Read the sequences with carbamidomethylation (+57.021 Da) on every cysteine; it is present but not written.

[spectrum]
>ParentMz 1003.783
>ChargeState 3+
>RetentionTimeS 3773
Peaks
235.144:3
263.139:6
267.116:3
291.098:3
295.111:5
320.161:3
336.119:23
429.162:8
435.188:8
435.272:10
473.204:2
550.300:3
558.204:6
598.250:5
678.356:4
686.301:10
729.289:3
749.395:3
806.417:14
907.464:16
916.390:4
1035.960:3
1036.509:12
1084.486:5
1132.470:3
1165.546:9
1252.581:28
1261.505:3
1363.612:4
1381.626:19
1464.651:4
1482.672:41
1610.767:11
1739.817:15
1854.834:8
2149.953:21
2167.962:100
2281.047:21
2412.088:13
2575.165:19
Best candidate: DGYVYMLPSEDEKTESEETGAQDFLR (99%)
Modifications: none
Bonds covered: 20 of 25
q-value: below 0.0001
Measured neutral mass: 3008.327 Da
Interpreted peaks: 435.272 y3; 550.300 y4; 678.356 y5; 749.395 y6; 806.417 y7; 907.464 y8; 1036.509 y9; 1165.546 y10; 1252.581 y11; 1381.626 y12; 1482.672 y13; 1610.767 y14; 1739.817 y15; 1854.834 y16; 1035.960 y18++; 2167.962 y19; 1084.486 y19++; 2281.047 y20; 2412.088 y21; 2575.165 y22; 336.119 b3; 435.188 b4; 598.250 b5; 729.289 b6; 1363.612 y12-H2O; 1464.651 y13-H2O; 2149.953 y19-H2O; 235.144 internal YV-CO; 263.139 internal YV; 267.116 internal YM-CO; 295.111 internal YM; 320.161 internal GYV; 429.162 internal PSED; 558.204 internal PSEDE; 686.301 internal PSEDEK

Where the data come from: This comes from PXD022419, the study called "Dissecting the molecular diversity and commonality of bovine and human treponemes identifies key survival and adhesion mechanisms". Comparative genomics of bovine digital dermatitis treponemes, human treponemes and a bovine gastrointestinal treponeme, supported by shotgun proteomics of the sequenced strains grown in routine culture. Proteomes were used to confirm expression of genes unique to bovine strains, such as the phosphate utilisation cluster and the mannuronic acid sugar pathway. Conditions of this sample: organism: Treponema phagedenis; material: cell pellet. Cleaved with trypsin. Instrument = Q Exactive.